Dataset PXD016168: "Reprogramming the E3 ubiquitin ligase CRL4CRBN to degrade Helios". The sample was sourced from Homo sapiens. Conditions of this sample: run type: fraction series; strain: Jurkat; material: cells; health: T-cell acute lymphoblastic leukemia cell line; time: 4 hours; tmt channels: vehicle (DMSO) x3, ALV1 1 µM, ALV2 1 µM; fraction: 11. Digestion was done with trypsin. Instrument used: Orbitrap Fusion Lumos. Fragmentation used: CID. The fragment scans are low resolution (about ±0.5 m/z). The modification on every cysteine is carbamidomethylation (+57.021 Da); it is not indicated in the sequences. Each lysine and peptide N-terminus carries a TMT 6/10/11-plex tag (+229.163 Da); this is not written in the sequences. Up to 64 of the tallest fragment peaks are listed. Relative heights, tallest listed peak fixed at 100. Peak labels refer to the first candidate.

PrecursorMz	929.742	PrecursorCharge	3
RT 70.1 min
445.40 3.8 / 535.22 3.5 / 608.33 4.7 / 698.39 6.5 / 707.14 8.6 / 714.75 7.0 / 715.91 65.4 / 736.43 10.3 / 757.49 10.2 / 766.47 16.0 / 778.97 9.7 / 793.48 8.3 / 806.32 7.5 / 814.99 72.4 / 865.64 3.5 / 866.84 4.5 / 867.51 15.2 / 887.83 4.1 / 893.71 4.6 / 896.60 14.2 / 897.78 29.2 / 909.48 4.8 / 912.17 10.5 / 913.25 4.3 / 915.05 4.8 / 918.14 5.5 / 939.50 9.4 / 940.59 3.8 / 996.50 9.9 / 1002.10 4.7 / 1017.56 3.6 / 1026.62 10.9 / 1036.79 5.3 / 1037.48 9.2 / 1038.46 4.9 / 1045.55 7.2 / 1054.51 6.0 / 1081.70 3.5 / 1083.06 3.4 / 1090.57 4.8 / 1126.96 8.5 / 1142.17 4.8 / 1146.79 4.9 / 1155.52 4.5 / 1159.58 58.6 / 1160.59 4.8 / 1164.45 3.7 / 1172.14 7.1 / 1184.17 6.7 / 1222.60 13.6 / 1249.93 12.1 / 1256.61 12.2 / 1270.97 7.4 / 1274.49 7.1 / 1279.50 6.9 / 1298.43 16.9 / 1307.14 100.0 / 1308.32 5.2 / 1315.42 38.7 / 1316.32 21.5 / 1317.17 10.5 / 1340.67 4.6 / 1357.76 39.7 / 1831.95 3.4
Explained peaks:
535.22 → y5+
698.39 → y6+
939.50 → y9+
996.50 → y10+
1159.58 → y11+
1274.49 → y12+
715.91 → y13++
867.51 → y16++
1090.57 → y20++
1172.14 → y21++
1222.60 → y22++
445.40 → b2+
608.33 → b3+
736.43 → b4+
793.48 → b5+
940.59 → b6+
1054.51 → b7+
1357.76 → b10+
757.49 → b11++
814.99 → b12++
896.60 → b13++
1002.10 → b16++
1045.55 → b17++
1126.96 → b18++
1155.52 → b19++
1184.17 → b20++
1249.93 → b21++
1307.14 → b22++
1256.61 → y12-H2O+
707.14 → y13-H2O++
1017.56 → y19-H2O++
1081.70 → y20-H2O++
1340.67 → b10-NH3+
1831.95 → b14-NH3+
1026.62 → y19++ or a7+
1298.43 → b22-H2O++ or b22-NH3++
1160.59 → y11+ isotope
Rank 1: NTYQGFNGMDRDYGPGSYGGMDR (99%)
Formula: C115[13C]4H172N33[15N]O40S2
Monoisotopic mass: 2786.2016 Da
Matched intensity: 71%
Source protein: DBIRD complex subunit ZNF326 (ZNF326, Q5BKZ1)
Protein's organism: Homo sapiens
Residues whose order the peaks leave open: G8-D10, P15-G16